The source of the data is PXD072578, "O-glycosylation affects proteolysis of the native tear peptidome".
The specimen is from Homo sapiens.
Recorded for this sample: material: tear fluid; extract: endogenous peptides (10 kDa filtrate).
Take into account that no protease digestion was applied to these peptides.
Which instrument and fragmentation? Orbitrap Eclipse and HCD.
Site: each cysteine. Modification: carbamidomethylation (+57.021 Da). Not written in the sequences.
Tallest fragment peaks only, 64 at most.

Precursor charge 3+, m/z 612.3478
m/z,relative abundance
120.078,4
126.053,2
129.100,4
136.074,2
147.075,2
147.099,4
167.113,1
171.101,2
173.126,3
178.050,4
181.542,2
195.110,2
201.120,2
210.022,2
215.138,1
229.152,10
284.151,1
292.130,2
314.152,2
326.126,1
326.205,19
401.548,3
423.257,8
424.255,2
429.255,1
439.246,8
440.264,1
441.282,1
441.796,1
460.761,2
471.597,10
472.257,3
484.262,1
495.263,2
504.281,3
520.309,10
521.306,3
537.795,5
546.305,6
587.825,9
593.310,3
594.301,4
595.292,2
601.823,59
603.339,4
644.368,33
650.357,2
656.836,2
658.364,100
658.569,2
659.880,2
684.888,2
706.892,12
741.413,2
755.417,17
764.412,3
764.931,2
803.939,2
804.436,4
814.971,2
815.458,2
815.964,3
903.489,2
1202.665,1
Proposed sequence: FSRRPYLPGQLPPPPL
Reliability: near certain
Could also be: none close
Formula: C88H135N23O20
Calculated mass: 1834.0254 Da
Share of listed intensity explained: 69%
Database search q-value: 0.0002
Measured neutral mass: 1834.022 Da
Order not shown by the fragments: F1-P5, Y6-L7, P8-G9, P15-L16
Peak assignments: 658.364 (b11^2+) | 601.823 (b10^2+) | 644.368 (b5) | 326.205 (y3) | 755.417 (b13^2+) | 706.892 (b12^2+) | 229.152 (y2) | 520.309 (y5) | 423.257 (y4) | 537.795 (b9^2+) | 804.436 (b14^2+ iso1) | 120.078 (immonium F) | 593.310 (b10-17^2+) | 803.939 (b14^2+) | 460.761 (b7^2+) | 903.489 (b7-17) | 136.074 (immonium Y) | 1202.665 (b10)